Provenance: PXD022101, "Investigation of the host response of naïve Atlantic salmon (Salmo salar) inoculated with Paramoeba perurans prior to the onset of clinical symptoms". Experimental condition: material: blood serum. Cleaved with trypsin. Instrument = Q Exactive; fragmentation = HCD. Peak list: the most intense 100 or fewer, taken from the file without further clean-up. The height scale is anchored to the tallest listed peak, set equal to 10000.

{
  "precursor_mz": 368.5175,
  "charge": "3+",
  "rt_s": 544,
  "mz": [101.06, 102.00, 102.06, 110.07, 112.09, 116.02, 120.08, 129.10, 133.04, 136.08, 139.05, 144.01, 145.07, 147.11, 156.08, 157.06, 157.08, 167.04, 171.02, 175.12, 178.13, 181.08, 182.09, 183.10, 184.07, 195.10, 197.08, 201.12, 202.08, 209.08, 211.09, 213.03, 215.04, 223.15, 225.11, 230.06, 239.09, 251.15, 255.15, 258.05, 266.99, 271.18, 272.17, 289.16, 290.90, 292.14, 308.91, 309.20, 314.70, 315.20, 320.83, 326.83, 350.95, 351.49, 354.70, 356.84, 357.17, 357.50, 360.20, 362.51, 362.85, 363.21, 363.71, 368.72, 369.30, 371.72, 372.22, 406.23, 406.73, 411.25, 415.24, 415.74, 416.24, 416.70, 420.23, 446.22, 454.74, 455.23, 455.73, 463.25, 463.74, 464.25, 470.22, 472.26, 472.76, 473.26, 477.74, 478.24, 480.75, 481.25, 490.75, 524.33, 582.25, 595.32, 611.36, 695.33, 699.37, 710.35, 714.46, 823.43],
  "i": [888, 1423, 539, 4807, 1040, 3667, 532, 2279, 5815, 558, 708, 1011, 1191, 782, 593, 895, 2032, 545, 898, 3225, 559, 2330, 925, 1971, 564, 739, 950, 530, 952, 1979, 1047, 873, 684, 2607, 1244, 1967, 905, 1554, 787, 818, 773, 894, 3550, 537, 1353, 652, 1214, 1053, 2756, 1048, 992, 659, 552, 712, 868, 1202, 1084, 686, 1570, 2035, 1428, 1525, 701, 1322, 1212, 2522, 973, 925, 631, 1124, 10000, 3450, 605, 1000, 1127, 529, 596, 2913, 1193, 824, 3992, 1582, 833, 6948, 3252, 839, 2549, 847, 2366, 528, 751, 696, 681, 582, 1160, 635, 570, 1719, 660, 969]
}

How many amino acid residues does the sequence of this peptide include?
Peptide length = 9 residues.

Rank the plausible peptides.
C[Carbamidomethyl]NSNSLRPR
Confidence in the match: 99%

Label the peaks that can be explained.
y_1 = 175.12, y_2 = 272.17, y_4(2+) = 271.18, y_5(2+) = 314.70, y_6(2+) = 371.72, y_7(2+) = 415.24, y_8(2+) = 472.26, y_2-NH3 = 255.15, y_3-NH3 = 411.25, y_4-NH3 = 524.33, y_5-NH3 = 611.36, y_6-NH3(2+) = 363.21, y_7-H2O(2+) = 406.23, y_7-NH3(2+) = 406.73, y_8-H2O(2+) = 463.25, y_8-NH3(2+) = 463.74, b_2-NH3 = 258.05, a_1 = 133.04, prec-H2O(3+) = 362.51, imm. R-NH3 = 112.09, y_5(2+) M+1 = 315.20, prec-H2O(3+) M+1 = 362.85, y_6(2+) M+1 = 372.22, y_7(2+) M+1 = 415.74, y_7(2+) M+2 = 416.24, y_8-NH3(2+) M+1 = 464.25, y_8(2+) M+1 = 472.76, y_8(2+) M+2 = 473.26

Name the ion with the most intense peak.
For m/z 415.24, the assignment is y_7(2+): the last 7 residues (SNSLRPR), charge 2+.